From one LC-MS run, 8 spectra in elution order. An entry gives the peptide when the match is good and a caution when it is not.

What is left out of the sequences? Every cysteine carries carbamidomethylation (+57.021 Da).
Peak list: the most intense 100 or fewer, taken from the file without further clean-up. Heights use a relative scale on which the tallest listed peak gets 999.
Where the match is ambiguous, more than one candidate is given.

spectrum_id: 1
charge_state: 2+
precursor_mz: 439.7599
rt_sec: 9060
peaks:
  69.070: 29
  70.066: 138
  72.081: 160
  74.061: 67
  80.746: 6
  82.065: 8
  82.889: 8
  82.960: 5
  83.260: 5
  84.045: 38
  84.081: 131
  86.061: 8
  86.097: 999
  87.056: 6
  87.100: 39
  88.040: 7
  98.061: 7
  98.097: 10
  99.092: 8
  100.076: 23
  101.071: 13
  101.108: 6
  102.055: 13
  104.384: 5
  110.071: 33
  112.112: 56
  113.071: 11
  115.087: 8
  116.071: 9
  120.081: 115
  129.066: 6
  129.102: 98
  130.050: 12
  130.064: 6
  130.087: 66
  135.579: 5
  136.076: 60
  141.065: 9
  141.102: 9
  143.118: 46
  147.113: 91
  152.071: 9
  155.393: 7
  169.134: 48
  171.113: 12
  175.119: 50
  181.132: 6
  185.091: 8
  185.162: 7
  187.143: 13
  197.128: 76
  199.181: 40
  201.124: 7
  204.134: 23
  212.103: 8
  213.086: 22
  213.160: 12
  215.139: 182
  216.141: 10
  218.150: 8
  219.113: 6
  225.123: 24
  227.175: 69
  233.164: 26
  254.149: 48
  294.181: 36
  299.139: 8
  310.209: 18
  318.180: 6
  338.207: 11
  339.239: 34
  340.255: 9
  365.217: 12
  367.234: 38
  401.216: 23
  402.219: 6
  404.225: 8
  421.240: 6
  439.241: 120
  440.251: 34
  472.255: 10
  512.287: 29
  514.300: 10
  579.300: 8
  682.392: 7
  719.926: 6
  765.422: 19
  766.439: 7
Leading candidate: (+26)-IGGIFAFK
Match confidence: moderate, 80%
What each peak is:
  84.081 immonium K-17
  86.097 immonium L/I
  87.100 immonium L/I isotope
  101.108 immonium K
  112.112 a1
  120.081 immonium F
  129.102 y1-18
  130.087 y1-17
  143.118 int(GI-28)
  147.113 y1
  169.134 a2
  171.113 int(GI)
  197.128 b2
  219.113 int(FA)
  254.149 b3
  294.181 y2
  318.180 int(GIF)
  339.239 a4
  365.217 y3
  367.234 b4
  512.287 y4
  514.300 b5
  682.392 y6

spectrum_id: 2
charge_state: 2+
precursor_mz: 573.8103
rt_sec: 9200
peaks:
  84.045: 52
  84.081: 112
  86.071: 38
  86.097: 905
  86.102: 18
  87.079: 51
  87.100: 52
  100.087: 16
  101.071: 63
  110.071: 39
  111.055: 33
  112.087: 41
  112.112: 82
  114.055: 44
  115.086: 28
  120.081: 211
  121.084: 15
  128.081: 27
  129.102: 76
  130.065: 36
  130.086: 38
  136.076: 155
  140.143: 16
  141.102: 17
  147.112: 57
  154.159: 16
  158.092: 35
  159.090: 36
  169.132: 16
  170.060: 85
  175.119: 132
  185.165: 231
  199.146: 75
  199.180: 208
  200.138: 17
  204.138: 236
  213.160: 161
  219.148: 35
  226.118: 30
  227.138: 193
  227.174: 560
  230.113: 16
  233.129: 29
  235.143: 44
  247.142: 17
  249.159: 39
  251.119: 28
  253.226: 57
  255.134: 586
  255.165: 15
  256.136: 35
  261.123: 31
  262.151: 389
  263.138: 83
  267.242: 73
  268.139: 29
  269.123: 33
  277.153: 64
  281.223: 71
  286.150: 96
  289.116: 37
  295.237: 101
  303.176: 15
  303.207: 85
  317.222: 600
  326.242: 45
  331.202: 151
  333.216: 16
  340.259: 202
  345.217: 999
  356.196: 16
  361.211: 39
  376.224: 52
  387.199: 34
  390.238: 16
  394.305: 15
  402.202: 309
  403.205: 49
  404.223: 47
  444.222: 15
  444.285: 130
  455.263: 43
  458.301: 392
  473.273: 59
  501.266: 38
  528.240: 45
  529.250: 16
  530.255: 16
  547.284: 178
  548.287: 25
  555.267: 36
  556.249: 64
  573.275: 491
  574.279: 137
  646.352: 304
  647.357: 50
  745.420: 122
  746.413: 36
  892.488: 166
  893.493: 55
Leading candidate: (+26)-IDFVVGLDSR
Match confidence: strong, 85%
What each peak is:
  86.097 immonium L/I
  87.100 immonium L/I isotope
  112.087 immonium R-17
  112.112 a1
  120.081 immonium F
  121.084 immonium F isotope
  158.092 y1-17
  175.119 y1
  227.138 a2
  255.134 b2
  256.136 b2 isotope
  262.151 y2
  402.202 b3
  403.205 b3 isotope
  473.273 a4
  501.266 b4
  547.284 y5
  548.287 y5 isotope
  646.352 y6
  647.357 y6 isotope
  745.420 y7
  892.488 y8
  893.493 y8 isotope

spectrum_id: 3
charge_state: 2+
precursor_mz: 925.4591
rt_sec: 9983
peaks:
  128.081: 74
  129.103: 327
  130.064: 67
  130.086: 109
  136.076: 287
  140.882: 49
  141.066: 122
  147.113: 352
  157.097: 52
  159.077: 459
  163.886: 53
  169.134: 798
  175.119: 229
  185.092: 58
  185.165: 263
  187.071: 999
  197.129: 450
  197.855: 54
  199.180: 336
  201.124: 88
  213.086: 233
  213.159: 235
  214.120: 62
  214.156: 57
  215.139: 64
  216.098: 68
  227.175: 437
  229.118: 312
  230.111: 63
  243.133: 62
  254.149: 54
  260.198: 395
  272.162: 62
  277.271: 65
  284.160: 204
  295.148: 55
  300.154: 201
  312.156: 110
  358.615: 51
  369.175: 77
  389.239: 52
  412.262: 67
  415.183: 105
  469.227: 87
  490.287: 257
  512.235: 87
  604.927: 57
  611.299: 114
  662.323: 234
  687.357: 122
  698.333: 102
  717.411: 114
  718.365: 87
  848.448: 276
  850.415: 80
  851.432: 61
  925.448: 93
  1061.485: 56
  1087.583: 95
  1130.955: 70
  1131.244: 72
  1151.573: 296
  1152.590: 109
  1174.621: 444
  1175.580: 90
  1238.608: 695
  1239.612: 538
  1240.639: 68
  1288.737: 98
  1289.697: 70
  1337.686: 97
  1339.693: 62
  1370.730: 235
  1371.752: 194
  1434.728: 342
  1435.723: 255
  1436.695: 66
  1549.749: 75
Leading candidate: GEIDPVSGM(ox)VMNLTELK selected as M+1
Match confidence: very strong, 98%
What each peak is:
  129.103 y1-18
  130.086 y1-17
  147.113 y1
  159.077 a2
  187.071 b2
  260.198 y2
  272.162 a3
  284.160 int(PVS)
  300.154 b3
  312.156 int(DPV)
  389.239 y3
  415.183 b4
  490.287 y4
  512.235 b5
  611.299 b6
  698.333 b7
  717.411 y6
  848.448 y7
  1087.583 y10-64
  1151.573 y10
  1238.608 y11
  1239.612 y11 isotope
  1337.686 y12
  1370.730 y13-64
  1434.728 y13
  1435.723 y13 isotope
  1549.749 y14

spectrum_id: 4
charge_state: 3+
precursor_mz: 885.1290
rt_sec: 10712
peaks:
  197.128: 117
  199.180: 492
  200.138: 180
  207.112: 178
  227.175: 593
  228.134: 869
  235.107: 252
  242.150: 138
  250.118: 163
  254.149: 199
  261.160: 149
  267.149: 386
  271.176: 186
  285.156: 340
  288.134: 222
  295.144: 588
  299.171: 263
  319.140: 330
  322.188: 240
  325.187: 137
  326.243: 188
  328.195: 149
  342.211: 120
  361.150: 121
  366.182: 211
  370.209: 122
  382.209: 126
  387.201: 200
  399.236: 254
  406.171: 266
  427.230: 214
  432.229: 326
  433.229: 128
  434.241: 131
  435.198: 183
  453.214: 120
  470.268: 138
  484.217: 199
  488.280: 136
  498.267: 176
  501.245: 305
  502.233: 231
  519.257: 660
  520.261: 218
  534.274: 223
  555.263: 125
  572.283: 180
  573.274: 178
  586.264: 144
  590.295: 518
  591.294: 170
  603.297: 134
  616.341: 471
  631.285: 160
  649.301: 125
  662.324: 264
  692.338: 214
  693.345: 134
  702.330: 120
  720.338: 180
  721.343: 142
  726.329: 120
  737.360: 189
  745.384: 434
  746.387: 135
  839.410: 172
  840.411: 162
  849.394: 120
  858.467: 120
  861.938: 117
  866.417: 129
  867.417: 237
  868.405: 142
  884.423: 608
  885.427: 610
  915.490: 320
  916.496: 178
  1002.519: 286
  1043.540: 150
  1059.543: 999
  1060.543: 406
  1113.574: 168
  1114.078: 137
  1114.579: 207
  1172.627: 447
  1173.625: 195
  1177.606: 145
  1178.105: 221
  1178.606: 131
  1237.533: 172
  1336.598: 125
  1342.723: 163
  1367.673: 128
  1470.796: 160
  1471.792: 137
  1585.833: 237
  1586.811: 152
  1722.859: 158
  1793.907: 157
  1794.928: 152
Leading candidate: GGLAGAAVYVAHDQGLLGSGIEGAEALR selected as M+1
Match confidence: very strong, 99%
What each peak is:
  200.138 a3
  228.134 b3
  242.150 int(GLA)
  271.176 y2-17
  299.171 b4
  342.211 y3-17
  399.236 a6
  427.230 b6
  470.268 y4-18
  488.280 y4
  498.267 b7
  616.341 y6
  745.384 y7
  746.387 y7 isotope
  858.467 y8
  861.938 y17^2+
  915.490 y9
  916.496 y9 isotope
  1002.519 y10
  1059.543 y11
  1060.543 y11 isotope
  1113.574 y22^2+
  1114.078 y22^2+ isotope
  1114.579 y22^2+ 2nd isotope
  1172.627 y12
  1173.625 y12 isotope
  1177.606 y24^2+
  1178.105 y24^2+ isotope
  1178.606 y24^2+ 2nd isotope
  1342.723 y14
  1367.673 b15
  1470.796 y15
  1471.792 y15 isotope
  1585.833 y16
  1722.859 y17
  1793.907 y18

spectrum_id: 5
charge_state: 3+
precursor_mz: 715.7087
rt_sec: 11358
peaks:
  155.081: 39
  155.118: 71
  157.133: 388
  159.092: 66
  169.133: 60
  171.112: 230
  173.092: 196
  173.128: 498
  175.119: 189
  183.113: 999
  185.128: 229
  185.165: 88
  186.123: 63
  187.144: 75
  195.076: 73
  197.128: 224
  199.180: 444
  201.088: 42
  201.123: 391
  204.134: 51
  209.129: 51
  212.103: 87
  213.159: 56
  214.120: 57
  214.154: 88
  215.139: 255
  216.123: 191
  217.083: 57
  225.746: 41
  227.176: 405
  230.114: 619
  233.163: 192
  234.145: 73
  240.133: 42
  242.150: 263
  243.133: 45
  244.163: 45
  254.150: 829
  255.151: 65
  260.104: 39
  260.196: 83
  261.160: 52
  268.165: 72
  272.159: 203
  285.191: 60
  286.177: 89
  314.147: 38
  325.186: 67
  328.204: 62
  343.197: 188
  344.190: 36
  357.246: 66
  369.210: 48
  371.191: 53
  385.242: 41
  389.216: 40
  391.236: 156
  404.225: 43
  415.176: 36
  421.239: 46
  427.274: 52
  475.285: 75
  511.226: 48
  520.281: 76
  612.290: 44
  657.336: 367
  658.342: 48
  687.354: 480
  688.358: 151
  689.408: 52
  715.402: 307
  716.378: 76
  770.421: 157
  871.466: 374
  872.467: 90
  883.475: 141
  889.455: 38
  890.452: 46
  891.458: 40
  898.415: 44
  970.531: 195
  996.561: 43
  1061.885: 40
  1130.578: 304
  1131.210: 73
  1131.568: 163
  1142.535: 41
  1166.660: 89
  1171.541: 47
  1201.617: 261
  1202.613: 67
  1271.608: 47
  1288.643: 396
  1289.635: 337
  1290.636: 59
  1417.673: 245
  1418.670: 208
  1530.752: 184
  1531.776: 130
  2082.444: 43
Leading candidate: VTALTQLESACVTIHEMLK selected as M+1
Match confidence: very strong, 99%
What each peak is:
  155.081 int(TA-18)
  157.133 int(AL-28)
  173.092 int(TA)
  173.128 a2
  183.113 b2-18
  185.128 int(AL)
  187.144 int(LT-28)
  197.128 int(LT-18)
  201.123 b2
  212.103 int(TQ-18)
  214.154 int(QL-28)
  215.139 int(LT)
  217.083 int(ES)
  230.114 int(TQ)
  242.150 int(QL)
  243.133 int(LE)
  244.163 a3
  254.150 b3-18
  255.151 b3-18 isotope
  260.104 int(CV)
  260.196 y2
  268.165 int(TAL-18)
  272.159 b3
  286.177 int(TAL)
  325.186 int(LTQ-18)
  343.197 int(LTQ)
  357.246 a4
  371.191 int(QLE)
  385.242 b4
  391.236 y3
  520.281 y4
  657.336 y5
  658.342 y5 isotope
  770.421 y6
  871.466 y7
  872.467 y7 isotope
  970.531 y8
  1130.578 y9
  1201.617 y10
  1202.613 y10 isotope
  1271.608 y11-17
  1288.643 y11
  1417.673 y12
  1418.670 y12 isotope
  1530.752 y13

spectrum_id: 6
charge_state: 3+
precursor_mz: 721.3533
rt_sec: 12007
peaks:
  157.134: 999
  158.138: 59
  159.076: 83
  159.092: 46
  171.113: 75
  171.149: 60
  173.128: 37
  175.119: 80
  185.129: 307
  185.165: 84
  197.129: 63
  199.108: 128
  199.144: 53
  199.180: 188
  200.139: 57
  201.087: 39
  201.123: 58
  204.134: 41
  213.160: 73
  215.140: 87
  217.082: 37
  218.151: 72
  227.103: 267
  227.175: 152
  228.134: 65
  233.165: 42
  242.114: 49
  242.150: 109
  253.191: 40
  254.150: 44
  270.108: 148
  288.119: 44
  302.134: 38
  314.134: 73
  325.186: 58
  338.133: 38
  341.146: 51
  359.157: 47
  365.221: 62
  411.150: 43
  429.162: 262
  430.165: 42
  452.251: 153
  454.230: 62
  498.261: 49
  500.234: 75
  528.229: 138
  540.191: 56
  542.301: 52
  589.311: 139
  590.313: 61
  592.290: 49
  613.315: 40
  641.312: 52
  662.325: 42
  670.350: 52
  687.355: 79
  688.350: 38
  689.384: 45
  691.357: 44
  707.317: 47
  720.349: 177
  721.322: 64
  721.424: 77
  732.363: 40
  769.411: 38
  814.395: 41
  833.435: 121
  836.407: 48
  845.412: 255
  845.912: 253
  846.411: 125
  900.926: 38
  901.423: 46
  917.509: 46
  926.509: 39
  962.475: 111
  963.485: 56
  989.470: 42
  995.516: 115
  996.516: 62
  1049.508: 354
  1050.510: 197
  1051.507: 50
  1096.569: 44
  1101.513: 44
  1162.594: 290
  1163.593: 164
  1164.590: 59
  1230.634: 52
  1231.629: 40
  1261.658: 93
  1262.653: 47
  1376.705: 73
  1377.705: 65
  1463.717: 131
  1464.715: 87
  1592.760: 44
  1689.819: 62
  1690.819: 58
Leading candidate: AIGTEPESDVLSEIMHSFAK selected as M+1
Match confidence: very strong, 99%
What each peak is:
  157.134 a2
  158.138 a2 isotope
  159.076 int(GT)
  171.113 int(IG)
  185.129 b2
  185.165 int(VL-28)
  199.108 int(EP-28)
  200.139 y2-18
  201.123 y2-17
  213.160 int(VL)
  217.082 int(ES)
  218.151 y2
  227.103 int(EP)
  242.150 b3
  270.108 int(GTE-18)
  288.119 int(GTE)
  302.134 int(SDV)
  314.134 int(PES)
  325.186 b4-18
  365.221 y3
  429.162 int(PESD)
  430.165 int(PESD) isotope
  452.251 y4
  454.230 b5-18
  528.229 int(PESDV)
  589.311 y5
  590.313 y5 isotope
  641.312 int(PESDVL)
  732.363 y13^2+
  833.435 y7
  836.407 y15-18^2+
  845.412 y15^2+
  845.912 y15^2+ isotope
  846.411 y15^2+ 2nd isotope
  900.926 y16-18^2+
  901.423 y16-17^2+
  962.475 y8
  963.485 y8 isotope
  1049.508 y9
  1050.510 y9 isotope
  1051.507 y9 2nd isotope
  1162.594 y10
  1163.593 y10 isotope
  1164.590 y10 2nd isotope
  1261.658 y11
  1262.653 y11 isotope
  1376.705 y12
  1377.705 y12 isotope
  1463.717 y13
  1464.715 y13 isotope
  1592.760 y14
  1689.819 y15
  1690.819 y15 isotope

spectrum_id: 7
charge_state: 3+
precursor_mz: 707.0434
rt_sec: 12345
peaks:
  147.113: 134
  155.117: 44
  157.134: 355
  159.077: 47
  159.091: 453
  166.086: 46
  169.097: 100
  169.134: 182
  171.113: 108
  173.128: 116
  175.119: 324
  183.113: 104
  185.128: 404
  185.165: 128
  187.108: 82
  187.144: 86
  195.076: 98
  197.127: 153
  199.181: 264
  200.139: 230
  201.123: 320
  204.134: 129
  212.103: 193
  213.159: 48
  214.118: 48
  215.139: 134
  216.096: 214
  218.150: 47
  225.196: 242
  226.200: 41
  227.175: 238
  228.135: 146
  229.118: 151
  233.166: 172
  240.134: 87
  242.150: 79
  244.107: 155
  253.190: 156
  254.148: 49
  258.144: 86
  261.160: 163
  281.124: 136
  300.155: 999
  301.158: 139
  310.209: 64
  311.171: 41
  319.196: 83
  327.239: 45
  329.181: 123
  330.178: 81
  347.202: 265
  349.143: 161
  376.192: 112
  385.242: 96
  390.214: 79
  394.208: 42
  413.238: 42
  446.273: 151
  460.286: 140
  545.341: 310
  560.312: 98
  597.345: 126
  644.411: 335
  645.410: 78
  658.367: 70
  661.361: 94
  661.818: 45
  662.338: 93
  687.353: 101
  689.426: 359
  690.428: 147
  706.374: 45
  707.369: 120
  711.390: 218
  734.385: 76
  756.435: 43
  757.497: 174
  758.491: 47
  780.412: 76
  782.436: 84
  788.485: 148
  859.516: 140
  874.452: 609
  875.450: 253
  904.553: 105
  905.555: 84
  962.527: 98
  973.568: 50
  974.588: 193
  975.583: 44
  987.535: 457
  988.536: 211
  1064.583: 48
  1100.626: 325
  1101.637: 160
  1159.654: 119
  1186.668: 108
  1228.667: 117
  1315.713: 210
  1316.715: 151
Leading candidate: LADLFGWSQLIYNHITAR selected as M+1
Match confidence: very strong, 99%
What each peak is:
  157.134 a2
  159.091 immonium W
  175.119 y1
  185.128 b2
  300.155 b3
  301.158 b3 isotope
  311.171 int(SQL-18)
  329.181 int(SQL)
  330.178 y3-17
  347.202 y3
  385.242 a4
  413.238 b4
  460.286 y4
  560.312 b5
  597.345 y5
  711.390 y6
  874.452 y7
  875.450 y7 isotope
  987.535 y8
  988.536 y8 isotope
  1100.626 y9
  1101.637 y9 isotope
  1228.667 y10
  1315.713 y11
  1316.715 y11 isotope

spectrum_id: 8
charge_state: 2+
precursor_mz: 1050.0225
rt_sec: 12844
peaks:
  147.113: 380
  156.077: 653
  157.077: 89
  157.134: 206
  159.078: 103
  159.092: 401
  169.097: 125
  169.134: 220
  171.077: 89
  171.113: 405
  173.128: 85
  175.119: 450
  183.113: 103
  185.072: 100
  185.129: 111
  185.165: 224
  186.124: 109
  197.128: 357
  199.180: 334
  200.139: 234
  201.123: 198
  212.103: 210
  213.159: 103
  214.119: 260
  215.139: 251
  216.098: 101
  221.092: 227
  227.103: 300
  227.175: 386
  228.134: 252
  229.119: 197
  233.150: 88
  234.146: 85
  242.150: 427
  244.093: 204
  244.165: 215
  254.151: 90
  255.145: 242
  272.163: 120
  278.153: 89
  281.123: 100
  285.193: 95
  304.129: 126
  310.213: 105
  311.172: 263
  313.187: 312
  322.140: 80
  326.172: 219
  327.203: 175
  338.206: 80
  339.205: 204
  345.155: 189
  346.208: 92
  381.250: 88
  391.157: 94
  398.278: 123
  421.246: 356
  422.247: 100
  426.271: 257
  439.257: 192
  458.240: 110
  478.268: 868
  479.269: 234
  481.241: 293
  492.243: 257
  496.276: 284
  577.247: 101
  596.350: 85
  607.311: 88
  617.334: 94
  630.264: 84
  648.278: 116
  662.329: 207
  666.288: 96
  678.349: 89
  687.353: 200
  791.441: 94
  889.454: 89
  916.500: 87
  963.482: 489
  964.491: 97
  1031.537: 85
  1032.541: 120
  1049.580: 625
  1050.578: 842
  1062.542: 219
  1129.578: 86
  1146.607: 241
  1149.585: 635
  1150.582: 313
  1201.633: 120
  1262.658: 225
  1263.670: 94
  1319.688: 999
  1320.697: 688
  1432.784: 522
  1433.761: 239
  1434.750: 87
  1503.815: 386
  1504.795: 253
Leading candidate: GYTSWAIGLSVGDLAESIMK selected as M+1
Match confidence: strong, 90%
What each peak is:
  147.113 y1
  159.092 immonium W
  221.092 b2
  242.150 int(AIG)
  278.153 y2
  304.129 b3-18
  322.140 b3
  345.155 int(SWA)
  391.157 b4-18
  458.240 int(SWAI)
  478.268 y4
  479.269 y4 isotope
  577.247 b5-18
  607.311 y5
  648.278 b6-18
  666.288 b6
  678.349 y6
  791.441 y7
  963.482 y9
  964.491 y9 isotope
  1062.542 y10
  1149.585 y11
  1150.582 y11 isotope
  1262.658 y12
  1263.670 y12 isotope
  1319.688 y13
  1320.697 y13 isotope
  1432.784 y14
  1503.815 y15

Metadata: The sample was sourced from Taeniopygia guttata. Experimental condition: run type: fraction series; extract: RIPA buffer protein extract, SDS-PAGE in-gel tryptic digest. enzyme=trypsin. MS/MS on Q Exactive, fragmentation by HCD.